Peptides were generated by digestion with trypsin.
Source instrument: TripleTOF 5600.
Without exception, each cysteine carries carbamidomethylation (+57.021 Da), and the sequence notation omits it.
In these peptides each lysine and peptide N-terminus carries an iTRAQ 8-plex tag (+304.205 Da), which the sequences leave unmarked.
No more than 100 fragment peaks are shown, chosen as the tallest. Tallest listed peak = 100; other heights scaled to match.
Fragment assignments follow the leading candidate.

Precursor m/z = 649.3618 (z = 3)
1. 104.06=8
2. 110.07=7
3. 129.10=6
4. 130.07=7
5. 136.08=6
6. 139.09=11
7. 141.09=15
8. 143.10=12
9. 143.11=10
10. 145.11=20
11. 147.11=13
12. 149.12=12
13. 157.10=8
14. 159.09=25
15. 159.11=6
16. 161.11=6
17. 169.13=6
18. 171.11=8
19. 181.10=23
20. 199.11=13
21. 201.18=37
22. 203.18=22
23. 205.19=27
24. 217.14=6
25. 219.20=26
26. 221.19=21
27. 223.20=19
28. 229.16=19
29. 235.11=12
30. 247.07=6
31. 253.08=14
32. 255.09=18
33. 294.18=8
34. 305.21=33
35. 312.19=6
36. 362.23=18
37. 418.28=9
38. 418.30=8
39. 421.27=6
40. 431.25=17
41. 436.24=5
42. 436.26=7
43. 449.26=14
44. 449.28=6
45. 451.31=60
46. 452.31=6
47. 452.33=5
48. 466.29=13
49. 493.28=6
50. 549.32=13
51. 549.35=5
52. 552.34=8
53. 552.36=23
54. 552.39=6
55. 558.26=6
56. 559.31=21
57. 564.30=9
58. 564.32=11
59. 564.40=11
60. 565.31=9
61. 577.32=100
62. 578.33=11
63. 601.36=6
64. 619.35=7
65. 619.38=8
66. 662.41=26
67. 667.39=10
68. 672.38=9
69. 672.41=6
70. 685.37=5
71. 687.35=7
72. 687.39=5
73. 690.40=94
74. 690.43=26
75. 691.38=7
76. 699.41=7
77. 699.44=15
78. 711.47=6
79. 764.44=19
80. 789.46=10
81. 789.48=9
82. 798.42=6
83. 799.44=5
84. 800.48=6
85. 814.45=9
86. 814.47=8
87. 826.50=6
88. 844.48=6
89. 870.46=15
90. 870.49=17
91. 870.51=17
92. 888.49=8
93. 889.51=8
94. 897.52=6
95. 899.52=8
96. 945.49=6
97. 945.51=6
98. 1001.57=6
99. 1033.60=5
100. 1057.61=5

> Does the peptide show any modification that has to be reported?
Modifications to report: none.

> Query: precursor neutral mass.
1945.064 Da, obtained as 3 × (m/z − 1.00728).

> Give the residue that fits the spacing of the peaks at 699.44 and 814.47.
The gap is 115.03, which matches aspartate (D), residue mass 115.03.

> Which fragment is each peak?
577.32  b_3
690.40  b_4
451.31  y_1
305.21  whole tag
662.41  a_4
552.36  y_2
559.31  b_3-18
362.23  b_1
870.49  b_6-18
431.25  b_2-18
699.44  y_3
449.26  b_2
549.32  a_3
104.06  imm(M)
814.47  y_4
945.51  y_5
421.27  a_2

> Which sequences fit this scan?
GSQLPTIMDFTK [confident]

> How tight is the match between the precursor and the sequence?
The theoretical value, m/z 649.3674, yields a relative error of -8.6 ppm.

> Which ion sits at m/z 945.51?
The annotation at m/z 945.51 is y_5, which stands for the last 5 residues (MDFTK), charge 1+.